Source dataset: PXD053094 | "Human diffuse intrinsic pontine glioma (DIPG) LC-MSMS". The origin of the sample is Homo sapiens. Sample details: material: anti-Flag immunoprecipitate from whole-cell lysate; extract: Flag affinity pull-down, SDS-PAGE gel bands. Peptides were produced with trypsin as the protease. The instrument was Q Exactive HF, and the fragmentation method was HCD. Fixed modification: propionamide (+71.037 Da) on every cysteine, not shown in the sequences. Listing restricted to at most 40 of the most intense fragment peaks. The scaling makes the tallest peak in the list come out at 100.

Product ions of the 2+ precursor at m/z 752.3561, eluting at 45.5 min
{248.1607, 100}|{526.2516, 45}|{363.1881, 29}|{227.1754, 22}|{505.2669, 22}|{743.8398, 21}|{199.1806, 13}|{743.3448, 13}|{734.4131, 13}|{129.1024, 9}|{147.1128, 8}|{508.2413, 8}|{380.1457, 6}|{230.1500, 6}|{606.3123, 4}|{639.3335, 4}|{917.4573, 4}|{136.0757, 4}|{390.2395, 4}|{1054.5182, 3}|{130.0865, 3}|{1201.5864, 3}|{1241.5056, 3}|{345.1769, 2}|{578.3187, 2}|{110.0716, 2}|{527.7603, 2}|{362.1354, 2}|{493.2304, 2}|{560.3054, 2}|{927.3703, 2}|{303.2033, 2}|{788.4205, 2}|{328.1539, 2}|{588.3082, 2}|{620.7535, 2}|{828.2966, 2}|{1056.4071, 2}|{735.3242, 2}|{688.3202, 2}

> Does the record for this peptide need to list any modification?
No.

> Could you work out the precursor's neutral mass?
It is 1502.698 Da, since (m/z − 1.00728) × 2 gives that value.

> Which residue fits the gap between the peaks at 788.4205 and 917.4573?
The distance between the peaks is 129.0368, which fits the residue mass of glutamate (E), 129.0426.

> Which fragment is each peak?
[(147.1128, "y1"), (303.2033, "y3"), (560.3054, "y5"), (788.4205, "y7"), (917.4573, "y8"), (1054.5182, "y9"), (527.7603, "y9²⁺"), (1201.5864, "y10"), (688.3202, "y11²⁺"), (129.1024, "y1-H2O"), (130.0865, "y1-NH3"), (828.2966, "b6-NH3"), (927.3703, "b7-NH3"), (1056.4071, "b8-NH3"), (620.7535, "b10-H2O²⁺"), (743.3448, "precursor-H2O²⁺"), (743.8398, "precursor-NH3²⁺"), (110.0716, "immonium H")]

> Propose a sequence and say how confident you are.
QCFHEEVEQGVK (confidence 0.90)

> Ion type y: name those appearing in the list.
y1, y3, y5, y7, y8, y9, y10 and y11.

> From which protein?
Transmembrane emp24 domain-containing protein 3 (TMED3, Q9Y3Q3), residues 39 to 50.

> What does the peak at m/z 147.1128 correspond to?
The ion y1 gives the peak at m/z 147.1128; it corresponds to the last residue (K), charge 1+.

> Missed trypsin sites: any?
No.